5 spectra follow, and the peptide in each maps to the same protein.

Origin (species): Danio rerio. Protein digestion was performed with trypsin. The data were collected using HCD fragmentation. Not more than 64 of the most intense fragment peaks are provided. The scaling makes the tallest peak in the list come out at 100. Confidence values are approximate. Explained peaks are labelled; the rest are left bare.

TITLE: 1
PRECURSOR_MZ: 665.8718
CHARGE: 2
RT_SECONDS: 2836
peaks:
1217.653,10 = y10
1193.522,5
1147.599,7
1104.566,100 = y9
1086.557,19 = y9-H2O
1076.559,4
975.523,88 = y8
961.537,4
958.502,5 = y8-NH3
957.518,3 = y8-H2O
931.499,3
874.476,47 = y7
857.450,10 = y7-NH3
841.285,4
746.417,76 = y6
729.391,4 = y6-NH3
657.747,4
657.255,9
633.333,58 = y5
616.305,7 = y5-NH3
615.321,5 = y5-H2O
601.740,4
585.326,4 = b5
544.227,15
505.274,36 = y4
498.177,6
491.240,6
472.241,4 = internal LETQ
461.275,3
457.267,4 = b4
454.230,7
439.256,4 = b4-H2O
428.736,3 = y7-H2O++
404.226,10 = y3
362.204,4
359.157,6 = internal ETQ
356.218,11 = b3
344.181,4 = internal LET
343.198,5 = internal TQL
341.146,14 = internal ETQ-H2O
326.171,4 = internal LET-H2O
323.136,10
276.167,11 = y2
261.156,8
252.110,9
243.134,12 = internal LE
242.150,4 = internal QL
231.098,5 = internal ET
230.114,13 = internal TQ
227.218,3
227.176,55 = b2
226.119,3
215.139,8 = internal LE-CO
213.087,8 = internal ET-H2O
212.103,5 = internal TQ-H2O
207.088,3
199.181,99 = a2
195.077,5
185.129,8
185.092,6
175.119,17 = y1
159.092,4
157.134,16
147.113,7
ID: LLETQLQTQTR
ID confidence: 99%
Likely also present: AIADSGASVVVTGGK/2 at m/z 666.36, with y1 at 147.113; b2 at 185.129; y3 at 261.156; y4 at 362.204; y5 at 461.275; y11 at 961.537; y12 at 1076.559; y13 at 1147.599

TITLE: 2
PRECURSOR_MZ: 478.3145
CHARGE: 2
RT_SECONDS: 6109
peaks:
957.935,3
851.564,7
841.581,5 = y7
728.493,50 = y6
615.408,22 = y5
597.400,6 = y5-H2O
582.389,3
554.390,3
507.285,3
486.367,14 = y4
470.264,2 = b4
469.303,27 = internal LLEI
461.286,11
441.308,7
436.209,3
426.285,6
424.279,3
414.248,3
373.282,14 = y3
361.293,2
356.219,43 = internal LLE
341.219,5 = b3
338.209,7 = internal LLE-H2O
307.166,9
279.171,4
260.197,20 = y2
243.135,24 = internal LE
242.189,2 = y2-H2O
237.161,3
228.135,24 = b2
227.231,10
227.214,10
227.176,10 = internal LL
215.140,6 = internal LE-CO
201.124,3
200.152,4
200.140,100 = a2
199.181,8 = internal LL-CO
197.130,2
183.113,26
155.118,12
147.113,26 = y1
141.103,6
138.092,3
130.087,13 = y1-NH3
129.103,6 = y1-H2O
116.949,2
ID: NLLEILIK
ID confidence: 99%

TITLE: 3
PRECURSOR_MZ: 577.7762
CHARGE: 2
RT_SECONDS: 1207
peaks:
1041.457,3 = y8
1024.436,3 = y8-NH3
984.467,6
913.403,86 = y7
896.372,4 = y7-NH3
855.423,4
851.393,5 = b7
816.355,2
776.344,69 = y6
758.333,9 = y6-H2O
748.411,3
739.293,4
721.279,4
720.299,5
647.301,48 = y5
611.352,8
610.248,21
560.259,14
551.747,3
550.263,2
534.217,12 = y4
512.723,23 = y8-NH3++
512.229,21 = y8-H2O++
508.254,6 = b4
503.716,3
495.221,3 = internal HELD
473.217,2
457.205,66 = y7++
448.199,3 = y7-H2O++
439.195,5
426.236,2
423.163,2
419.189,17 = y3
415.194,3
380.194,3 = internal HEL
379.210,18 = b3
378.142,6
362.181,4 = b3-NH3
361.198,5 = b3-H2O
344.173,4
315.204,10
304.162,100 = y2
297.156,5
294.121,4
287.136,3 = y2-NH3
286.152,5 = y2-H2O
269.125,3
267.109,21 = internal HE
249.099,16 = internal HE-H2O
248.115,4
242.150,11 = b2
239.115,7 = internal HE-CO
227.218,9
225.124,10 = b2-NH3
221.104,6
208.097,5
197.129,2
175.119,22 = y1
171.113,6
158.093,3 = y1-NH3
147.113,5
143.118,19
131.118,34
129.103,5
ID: LQHELDDER
ID confidence: 99%

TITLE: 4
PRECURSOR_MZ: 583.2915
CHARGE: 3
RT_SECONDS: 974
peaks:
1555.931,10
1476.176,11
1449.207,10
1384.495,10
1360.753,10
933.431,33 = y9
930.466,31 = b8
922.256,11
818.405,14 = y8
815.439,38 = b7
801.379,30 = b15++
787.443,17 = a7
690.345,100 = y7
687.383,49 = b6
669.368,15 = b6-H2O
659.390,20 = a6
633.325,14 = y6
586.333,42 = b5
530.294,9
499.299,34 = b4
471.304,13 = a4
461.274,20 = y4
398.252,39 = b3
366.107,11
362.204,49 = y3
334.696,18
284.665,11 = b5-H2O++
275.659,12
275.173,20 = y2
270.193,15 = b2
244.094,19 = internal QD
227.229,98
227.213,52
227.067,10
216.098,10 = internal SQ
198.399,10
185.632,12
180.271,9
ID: RIQTSTQDQGGDVSQK
ID confidence: 99%

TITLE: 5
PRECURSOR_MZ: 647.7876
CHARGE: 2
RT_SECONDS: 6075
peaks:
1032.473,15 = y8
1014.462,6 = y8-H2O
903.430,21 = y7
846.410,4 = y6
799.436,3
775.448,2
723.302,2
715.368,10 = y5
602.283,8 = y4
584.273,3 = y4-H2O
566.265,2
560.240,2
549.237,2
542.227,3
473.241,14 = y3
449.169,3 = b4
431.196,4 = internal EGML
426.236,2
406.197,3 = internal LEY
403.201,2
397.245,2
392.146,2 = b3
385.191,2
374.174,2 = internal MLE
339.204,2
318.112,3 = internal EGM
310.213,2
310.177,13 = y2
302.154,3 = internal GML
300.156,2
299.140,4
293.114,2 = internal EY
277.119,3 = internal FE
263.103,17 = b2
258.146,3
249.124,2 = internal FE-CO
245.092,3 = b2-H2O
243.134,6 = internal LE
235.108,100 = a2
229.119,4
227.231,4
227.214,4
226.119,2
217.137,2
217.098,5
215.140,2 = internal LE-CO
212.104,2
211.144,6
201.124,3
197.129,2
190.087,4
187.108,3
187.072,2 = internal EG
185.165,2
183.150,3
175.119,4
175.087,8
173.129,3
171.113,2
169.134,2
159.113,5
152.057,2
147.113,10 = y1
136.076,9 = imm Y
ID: DFEGMLEYYK
ID confidence: 99%

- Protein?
  Unconventional myosin-Vb (myo5b, A0A8M9P3E4).